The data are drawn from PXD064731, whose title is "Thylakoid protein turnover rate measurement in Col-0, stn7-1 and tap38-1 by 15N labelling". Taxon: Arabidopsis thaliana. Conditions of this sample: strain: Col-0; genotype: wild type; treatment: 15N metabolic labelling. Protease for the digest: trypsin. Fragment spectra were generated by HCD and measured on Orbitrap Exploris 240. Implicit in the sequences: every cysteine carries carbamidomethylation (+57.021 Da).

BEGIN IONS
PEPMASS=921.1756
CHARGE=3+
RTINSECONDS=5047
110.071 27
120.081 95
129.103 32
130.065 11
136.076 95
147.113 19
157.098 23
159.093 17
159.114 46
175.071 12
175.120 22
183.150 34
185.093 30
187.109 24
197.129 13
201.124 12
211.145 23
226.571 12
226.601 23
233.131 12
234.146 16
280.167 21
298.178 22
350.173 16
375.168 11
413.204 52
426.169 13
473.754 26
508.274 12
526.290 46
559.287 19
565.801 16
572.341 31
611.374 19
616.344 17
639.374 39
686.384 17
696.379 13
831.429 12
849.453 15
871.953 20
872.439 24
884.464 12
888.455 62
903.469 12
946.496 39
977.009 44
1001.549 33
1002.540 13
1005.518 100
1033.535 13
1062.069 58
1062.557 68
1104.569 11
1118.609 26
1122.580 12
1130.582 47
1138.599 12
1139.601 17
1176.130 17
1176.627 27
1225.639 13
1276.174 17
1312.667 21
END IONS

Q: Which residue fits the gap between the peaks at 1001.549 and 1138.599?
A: A gap of 137.050 fits histidine (H), residue mass 137.059.

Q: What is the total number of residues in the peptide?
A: Peptide length = 27 residues.

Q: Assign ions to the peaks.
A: y20++ 1005.518, y9 888.455, y21++ 1062.069, int. PSLD 413.204, b5 526.290, y19++ 977.009, b6 639.374, a2 183.150, y10 1001.549, int. PS 185.093, y23++ isotope 1176.627, imm. H 110.071, y22++ 1118.609, int. PS-CO 157.098, b2 211.145, b3 298.178, y1 175.120, b3-H2O 280.167, y13 1312.667, y17++ 871.953, y6 616.344, y25++ 1276.174, y23++ 1176.130, y12 1225.639, b5-H2O 508.274, y8 831.429, int. SL 201.124, y11 1138.599, int. SS 175.071

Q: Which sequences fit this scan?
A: IPSLDILGPITESISSHLGTNPSGLSR
Posterior probability: 90%
Other candidates: -